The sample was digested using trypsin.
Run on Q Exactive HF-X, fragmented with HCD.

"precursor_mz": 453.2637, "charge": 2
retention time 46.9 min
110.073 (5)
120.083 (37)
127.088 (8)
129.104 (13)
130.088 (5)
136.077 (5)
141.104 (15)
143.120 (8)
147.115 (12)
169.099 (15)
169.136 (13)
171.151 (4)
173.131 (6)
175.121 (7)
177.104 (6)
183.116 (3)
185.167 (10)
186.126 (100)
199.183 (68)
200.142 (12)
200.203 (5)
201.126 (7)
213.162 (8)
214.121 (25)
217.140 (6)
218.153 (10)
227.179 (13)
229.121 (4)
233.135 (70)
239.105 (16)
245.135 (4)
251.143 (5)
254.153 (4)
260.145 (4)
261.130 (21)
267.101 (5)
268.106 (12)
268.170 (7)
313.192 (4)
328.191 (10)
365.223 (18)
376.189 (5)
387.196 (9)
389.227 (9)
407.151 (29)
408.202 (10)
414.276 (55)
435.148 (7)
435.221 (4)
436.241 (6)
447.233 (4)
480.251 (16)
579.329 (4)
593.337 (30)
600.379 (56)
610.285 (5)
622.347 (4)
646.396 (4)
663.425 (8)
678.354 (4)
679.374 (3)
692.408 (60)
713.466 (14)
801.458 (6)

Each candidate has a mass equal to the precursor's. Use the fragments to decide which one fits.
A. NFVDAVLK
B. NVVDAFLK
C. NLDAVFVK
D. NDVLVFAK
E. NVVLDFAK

The answer is NVVLDFAK, option E.

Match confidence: confident
Identified fragments: 186.126 (a2), 692.408 (y6), 120.083 (imm(F)), 593.337 (y5), 214.121 (b2), 365.223 (y3), 480.251 (y4), 129.104 (y1-H2O), 147.115 (y1), 200.142 (y2-H2O), 328.191 (internal-VLD), 218.153 (y2), 201.126 (y2-NH3), 130.088 (y1-NH3), 313.192 (b3), 447.233 (internal-LDFA)